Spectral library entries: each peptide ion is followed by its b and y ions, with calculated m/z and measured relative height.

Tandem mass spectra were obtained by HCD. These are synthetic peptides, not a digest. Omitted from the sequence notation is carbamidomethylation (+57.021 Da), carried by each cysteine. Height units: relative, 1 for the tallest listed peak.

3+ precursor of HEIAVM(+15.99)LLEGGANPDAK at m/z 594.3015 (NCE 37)
• 147.113 — 0.05 y1
• 218.150 — 0.26 y2
• 267.109 — 0.17 b2
• 275.653 — 0.03 b5++
• 333.177 — 0.06 y3
• 349.171 — 0.48 b6++
• 380.193 — 0.13 b3
• 405.713 — 0.03 b7++
• 430.230 — 0.72 y4
• 451.230 — 0.33 b4
• 544.273 — 0.12 y5
• 550.298 — 1.00 b5
• 615.310 — 0.05 y6
• 616.303 — 0.01 y12++
• 672.331 — 0.10 y7
• 697.334 — 0.82 b6
• 729.353 — 0.45 y8
• 810.418 — 0.42 b7
• 858.395 — 0.39 y9
• 923.502 — 0.02 b8
• 971.479 — 0.06 y10
• 1084.563 — 0.02 y11

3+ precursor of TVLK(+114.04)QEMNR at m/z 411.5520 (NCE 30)
• 175.119 — 0.14 y1
• 201.123 — 0.39 b2
• 289.162 — 0.17 y2
• 314.207 — 0.02 b3
• 407.227 — 0.02 b6++
• 420.202 — 0.37 y3
• 460.224 — 0.27 y6++
• 516.766 — 0.27 y7++
• 549.245 — 0.55 y4
• 677.304 — 1.00 y5
• 919.441 — 0.17 y6

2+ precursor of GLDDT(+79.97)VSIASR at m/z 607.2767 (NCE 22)
• 171.113 — 0.19 b2
• 175.119 — 0.05 y1
• 262.151 — 0.12 y2
• 286.140 — 0.11 b3
• 333.188 — 0.28 y3
• 401.167 — 0.09 b4
• 446.272 — 0.14 y4
• 522.224 — 0.23 y9++
• 533.304 — 1.00 y5
• 578.766 — 0.18 y10++
• 632.373 — 0.12 y6
• 681.249 — 0.03 b6
• 768.281 — 0.02 b7
• 813.387 — 0.06 y7
• 928.414 — 0.13 y8
• 1043.441 — 0.21 y9

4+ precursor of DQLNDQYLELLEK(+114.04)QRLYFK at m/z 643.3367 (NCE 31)
• 147.113 — 0.07 y1
• 244.093 — 0.43 b2
• 294.181 — 0.11 y2
• 357.177 — 0.08 b3
• 427.748 — 0.01 y6++
• 446.922 — 0.01 y9+++
• 457.245 — 0.04 y3
• 471.220 — 0.09 b4
• 484.617 — 0.02 y10+++
• 548.817 — 0.08 y7++
• 565.326 — 0.03 y12+++
• 570.329 — 0.02 y4
• 586.247 — 0.07 b5
• 613.338 — 0.21 y8++
• 669.880 — 0.49 y9++
• 714.305 — 0.15 b6
• 726.430 — 0.60 y5
• 738.723 — 0.01 y16+++
• 776.418 — 0.03 y17+++
• 790.943 — 1.00 y11++
• 847.485 — 0.52 y12++
• 854.488 — 0.04 y6
• 877.369 — 0.14 b7
• 929.017 — 0.23 y13++
• 990.453 — 0.02 b8
• 993.046 — 0.04 y14++
• 1050.560 — 0.08 y15++
• 1096.626 — 0.03 y7
• 1107.581 — 0.05 y16++
• 1119.495 — 0.02 b9
• 1225.669 — 0.03 y8
• 1338.753 — 0.01 y9

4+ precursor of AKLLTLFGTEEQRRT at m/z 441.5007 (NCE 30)
• 120.066 — 0.02 y1
• 200.139 — 0.04 b2
• 276.167 — 0.01 y2
• 280.667 — 0.06 y4++
• 313.223 — 0.02 b3
• 345.188 — 0.04 y5++
• 375.188 — 0.04 y9+++
• 409.709 — 0.06 y6++
• 426.307 — 0.03 b4
• 460.233 — 0.09 y7++
• 488.744 — 1.00 y8++
• 527.355 — 0.11 b5
• 562.278 — 0.90 y9++
• 618.820 — 0.12 y10++
• 640.439 — 0.07 b6
• 669.344 — 0.02 y11++